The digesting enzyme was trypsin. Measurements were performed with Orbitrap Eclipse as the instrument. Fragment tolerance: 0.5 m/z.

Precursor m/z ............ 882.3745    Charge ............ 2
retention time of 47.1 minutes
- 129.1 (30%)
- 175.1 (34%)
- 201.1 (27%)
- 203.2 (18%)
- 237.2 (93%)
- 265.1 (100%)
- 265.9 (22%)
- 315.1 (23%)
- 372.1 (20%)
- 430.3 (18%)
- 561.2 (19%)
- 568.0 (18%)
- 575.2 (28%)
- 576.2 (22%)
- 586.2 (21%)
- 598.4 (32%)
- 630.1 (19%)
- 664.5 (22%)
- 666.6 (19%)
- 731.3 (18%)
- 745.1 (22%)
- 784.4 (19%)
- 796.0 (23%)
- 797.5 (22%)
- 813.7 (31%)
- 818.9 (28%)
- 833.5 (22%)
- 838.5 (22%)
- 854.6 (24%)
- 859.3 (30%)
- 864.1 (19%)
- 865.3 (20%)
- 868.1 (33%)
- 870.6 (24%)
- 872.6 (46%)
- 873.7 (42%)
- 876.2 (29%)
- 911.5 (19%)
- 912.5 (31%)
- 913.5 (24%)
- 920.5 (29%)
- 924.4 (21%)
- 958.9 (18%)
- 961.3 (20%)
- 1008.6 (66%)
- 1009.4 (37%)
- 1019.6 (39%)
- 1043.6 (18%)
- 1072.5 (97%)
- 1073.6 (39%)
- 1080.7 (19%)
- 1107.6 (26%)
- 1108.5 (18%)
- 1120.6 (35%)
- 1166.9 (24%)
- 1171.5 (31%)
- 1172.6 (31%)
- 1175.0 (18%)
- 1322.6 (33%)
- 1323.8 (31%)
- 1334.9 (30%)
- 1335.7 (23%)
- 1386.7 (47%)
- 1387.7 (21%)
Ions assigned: [(175.1, "y(1) +R"), (797.5, "y(6)"), (912.5, "y(7) +D"), (1072.5, "y(8) +C(cam)"), (1171.5, "y(9) +V"), (586.2, "y(9)++"), (1386.7, "y(11) +SQ"), (265.1, "b(2) +TY"), (575.2, "b(5)-H2O"), (237.2, "a(2)"), (664.5, "a(6) or y(5)-H2O"), (1073.6, "y(8) M+1"), (1387.7, "y(11) M+1")]
Putative peptide: TYISQVC(cam)DDTM(ox)VC(cam)R
Conf.: 99%
Formula: C70H114N20O27S3 | Monoisotopic mass: 1762.7324 Da | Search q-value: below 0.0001 | Neutral mass: 1762.734 Da | Stretches of unproven order: T1-Y2, S4-Q5, D9-C13